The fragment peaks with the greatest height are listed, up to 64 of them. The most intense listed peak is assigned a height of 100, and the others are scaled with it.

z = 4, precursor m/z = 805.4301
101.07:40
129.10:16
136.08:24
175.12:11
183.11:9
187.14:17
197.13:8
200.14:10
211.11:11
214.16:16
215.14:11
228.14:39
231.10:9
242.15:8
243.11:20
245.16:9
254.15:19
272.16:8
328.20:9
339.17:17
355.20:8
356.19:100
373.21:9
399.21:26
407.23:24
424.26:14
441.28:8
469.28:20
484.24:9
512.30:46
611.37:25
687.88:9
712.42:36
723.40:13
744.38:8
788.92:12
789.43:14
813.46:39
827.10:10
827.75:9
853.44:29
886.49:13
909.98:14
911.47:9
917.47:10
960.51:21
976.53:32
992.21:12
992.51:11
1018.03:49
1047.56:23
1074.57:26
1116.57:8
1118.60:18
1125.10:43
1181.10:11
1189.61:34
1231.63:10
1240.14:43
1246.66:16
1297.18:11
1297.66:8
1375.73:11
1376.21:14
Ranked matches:
#1 LNQIGTLTETLDTIEMAKQAAYTTVISHR, probability 99%
Molecular formula: C139H232N38O47S | Error: +8.1 ppm | Cleavages seen: 24 of 28 | From protein: Enolase (eno, Q72F92) | Residues: 338-366 | Taxon: Nitratidesulfovibrio vulgaris | Precursor neutral mass: 3217.691 Da
Ions assigned:
101.07  immonium Q
136.08  immonium Y
175.12  y1
187.14  int TL-CO
197.13  int TL-H2O
200.14  a2
211.11  b2-NH3
214.16  int QI-CO
215.14  int TL
228.14  b2
231.10  int TE
242.15  int QI
243.11  int NQ
254.15  int IGT-H2O
272.16  int IGT
328.20  a3
339.17  b3-NH3
356.19  b3
373.21  int GTLT
399.21  y3
407.23  y7++
441.28  a4
469.28  b4
512.30  y4
611.37  y5
687.88  y12++
712.42  y6
723.40  y13++
788.92  y14++
789.43  y14++ iso1
813.46  y7
827.10  y22+++
853.44  y15++
909.98  y16++
960.51  y17++
976.53  y8
1018.03  y18++
1047.56  y9
1074.57  y19++
1116.57  y20-NH3++
1118.60  y10
1125.10  y20++
1181.10  y21-NH3++
1189.61  y21++
1231.63  y22-NH3++
1240.14  y22++
1246.66  y11

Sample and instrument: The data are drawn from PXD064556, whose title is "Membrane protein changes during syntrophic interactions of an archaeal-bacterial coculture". The study's record names Nitratidesulfovibrio vulgaris str. Hildenborough and Methanococcus maripaludis S2. Sample details: material: whole cells; medium: CCMA medium, anaerobic, 37 °C; time: stationary phase. The proteins were cleaved with trypsin. Spectra were acquired by HCD fragmentation; the instrument was Orbitrap Exploris 480.